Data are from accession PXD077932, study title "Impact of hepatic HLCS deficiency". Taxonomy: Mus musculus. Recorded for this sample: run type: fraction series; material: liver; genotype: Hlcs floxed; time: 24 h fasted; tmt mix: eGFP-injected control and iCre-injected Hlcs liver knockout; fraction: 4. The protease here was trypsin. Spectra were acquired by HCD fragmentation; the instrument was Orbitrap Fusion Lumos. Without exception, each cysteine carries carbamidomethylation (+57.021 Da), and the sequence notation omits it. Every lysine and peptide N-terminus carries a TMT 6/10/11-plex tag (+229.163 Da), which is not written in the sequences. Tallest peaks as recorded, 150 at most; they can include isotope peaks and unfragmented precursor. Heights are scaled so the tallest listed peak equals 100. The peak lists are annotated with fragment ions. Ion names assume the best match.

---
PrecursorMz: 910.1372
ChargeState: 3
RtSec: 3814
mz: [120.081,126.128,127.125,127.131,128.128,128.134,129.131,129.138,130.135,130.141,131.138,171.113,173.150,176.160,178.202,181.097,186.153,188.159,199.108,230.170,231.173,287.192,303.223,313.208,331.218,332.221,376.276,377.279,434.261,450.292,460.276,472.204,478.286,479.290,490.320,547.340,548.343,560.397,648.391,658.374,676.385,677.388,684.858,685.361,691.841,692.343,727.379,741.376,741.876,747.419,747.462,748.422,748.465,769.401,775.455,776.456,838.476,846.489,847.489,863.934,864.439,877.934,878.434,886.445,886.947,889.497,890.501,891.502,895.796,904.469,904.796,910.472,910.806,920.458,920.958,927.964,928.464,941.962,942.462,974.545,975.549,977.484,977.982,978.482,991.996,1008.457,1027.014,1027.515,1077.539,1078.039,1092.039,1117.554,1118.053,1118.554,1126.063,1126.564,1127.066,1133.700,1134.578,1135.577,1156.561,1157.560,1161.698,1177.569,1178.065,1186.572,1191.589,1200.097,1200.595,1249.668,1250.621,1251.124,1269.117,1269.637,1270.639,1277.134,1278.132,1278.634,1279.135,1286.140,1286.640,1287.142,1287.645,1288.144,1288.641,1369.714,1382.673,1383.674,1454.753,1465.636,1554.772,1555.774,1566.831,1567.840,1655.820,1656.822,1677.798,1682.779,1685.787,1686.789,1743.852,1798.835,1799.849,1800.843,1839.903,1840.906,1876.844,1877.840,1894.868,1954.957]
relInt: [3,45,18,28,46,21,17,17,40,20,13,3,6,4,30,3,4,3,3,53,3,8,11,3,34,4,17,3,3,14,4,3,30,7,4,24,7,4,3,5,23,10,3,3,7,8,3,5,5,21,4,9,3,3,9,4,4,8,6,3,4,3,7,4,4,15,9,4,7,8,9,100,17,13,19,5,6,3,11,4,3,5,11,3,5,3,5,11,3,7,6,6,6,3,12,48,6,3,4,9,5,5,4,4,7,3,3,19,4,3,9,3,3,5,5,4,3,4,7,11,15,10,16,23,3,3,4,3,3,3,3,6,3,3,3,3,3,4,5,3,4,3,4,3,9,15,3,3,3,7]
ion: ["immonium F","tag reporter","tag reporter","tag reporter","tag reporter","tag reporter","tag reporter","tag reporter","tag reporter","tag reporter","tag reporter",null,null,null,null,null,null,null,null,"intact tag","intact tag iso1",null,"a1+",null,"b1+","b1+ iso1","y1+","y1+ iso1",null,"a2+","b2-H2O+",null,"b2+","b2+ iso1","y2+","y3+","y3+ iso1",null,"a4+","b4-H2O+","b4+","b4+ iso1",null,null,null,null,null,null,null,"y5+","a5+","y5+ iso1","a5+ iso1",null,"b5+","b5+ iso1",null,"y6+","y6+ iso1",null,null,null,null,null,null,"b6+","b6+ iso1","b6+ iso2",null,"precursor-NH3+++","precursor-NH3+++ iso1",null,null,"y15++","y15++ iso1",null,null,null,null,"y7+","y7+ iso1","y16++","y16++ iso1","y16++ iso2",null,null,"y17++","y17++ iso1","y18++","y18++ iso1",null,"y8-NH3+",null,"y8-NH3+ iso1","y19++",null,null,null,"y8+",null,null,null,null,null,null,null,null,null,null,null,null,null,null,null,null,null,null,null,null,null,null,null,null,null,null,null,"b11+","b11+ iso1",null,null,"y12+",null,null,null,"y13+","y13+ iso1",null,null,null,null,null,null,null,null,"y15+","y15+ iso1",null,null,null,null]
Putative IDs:
* TFPTVNPSTGEVICQVAEGNK and a sodium ion in place of a proton (+21.982 Da), position not fixed by the fragments, probability 90%
Measured neutral mass: 2727.390 Da